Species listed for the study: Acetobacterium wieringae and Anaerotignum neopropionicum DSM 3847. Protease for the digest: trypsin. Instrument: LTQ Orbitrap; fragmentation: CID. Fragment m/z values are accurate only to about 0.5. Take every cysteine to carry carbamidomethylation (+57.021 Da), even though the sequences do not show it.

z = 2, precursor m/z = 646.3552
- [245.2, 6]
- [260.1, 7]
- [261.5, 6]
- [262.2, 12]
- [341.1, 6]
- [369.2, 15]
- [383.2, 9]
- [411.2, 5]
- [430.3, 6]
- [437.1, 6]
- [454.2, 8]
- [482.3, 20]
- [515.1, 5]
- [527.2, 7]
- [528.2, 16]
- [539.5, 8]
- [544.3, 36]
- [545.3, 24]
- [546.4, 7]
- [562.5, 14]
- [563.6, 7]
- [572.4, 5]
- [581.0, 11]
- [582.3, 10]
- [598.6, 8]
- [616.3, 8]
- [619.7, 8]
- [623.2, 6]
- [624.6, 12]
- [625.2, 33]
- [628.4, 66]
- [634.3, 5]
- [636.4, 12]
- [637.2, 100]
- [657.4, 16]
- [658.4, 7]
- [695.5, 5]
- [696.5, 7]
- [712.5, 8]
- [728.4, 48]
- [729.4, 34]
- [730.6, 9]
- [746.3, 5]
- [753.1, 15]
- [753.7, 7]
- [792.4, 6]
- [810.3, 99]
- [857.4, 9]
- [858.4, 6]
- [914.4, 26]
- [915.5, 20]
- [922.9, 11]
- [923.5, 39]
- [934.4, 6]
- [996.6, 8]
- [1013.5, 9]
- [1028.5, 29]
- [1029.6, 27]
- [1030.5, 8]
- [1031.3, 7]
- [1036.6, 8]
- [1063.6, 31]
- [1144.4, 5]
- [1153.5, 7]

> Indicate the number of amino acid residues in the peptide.
14 residues in total.

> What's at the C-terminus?
Leucine or isoleucine, L/I.

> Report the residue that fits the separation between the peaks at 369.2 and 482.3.
The match is leucine or isoleucine (L/I): gap 113.1, residue mass 113.1.

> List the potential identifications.
VGVIIGGGSGHEPL - 99%

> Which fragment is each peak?
369.2 b(4)
454.2 a(5)
482.3 b(5)
539.5 b(6)
581.0 b(13)++
637.2 prec-H2O++
696.5 y(7)
712.5 a(9)
753.1 y(8)
792.4 y(9)-H2O
810.3 y(9)
923.5 y(10)
934.4 b(11)
1036.6 y(11)
1063.6 b(12)